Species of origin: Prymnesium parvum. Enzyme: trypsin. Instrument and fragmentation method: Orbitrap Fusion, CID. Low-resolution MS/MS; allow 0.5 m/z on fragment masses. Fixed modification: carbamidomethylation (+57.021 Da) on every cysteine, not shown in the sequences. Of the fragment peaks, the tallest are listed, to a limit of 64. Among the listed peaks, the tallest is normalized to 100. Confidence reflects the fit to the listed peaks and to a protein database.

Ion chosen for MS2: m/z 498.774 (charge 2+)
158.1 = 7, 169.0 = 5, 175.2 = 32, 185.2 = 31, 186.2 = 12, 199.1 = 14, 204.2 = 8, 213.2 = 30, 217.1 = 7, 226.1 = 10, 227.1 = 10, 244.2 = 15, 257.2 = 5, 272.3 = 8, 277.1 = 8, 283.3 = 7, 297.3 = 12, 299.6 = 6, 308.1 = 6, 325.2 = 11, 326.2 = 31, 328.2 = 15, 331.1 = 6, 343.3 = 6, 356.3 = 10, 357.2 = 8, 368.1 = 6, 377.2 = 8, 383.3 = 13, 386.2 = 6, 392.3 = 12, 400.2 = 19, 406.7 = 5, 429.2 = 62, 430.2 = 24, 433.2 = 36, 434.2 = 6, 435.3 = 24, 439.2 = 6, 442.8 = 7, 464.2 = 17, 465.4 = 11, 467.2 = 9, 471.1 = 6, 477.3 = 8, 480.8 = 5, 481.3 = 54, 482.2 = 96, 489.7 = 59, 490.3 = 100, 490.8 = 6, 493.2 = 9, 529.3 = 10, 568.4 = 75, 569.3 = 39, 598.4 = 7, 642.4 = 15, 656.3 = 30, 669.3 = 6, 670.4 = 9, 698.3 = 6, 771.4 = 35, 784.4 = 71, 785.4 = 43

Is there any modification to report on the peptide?
None.

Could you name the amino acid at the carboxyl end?
Arginine (R)

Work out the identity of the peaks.
158.1,y1-NH3
175.2,y1
185.2,a2
213.2,b2
328.2,b3
383.3,y3-NH3
400.2,y3
429.2,b4
430.2,b4 13C
490.3,parent-H2O²⁺
568.4,y5
669.3,y6
784.4,y7
785.4,y7 13C

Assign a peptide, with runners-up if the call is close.
LVDTPAPQR (confident, 99%)

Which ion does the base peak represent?
The peak at m/z 490.3 is the ion parent-H2O²⁺, which here means the whole peptide after loss of water.

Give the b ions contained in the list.
b2, b3 and b4.